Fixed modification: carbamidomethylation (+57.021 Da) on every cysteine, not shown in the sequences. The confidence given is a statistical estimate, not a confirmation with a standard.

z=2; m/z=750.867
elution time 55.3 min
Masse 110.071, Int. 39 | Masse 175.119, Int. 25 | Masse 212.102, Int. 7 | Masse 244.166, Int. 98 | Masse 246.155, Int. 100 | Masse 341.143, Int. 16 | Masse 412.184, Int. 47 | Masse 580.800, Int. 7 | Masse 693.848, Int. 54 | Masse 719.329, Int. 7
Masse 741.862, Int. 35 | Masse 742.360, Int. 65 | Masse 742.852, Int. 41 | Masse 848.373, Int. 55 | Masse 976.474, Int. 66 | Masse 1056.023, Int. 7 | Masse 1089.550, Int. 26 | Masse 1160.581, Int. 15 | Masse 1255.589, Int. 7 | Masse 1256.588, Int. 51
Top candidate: NPEALKEAEASDAR, confident, 99%
Chemical formula: C61H101N19O25; Calculated monoisotopic mass: 1499.7216 Da; Source protein: Amidase family protein (PP_2932, Q88IR7)
Assignments:
246.16: y2
976.47: y9
742.36: p-NH3 2+
848.37: y8
693.85: y13 2+
412.18: b4
741.86: p-H2O 2+
1089.55: y10
175.12: y1
341.14: b3
1160.58: y11
212.10: b2
719.33: y7
580.80: y11 2+
1255.59: b12

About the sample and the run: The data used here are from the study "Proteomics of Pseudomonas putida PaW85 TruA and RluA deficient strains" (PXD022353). The origin of the sample is Pseudomonas putida KT2440. Sample conditions: strain: PaW85 (KT2440 isogenic); material: whole cells; genotype: wild type; medium: M9 glucose + casamino acids; time: mid-log phase. Protease: trypsin. Instrument = LTQ Orbitrap XL.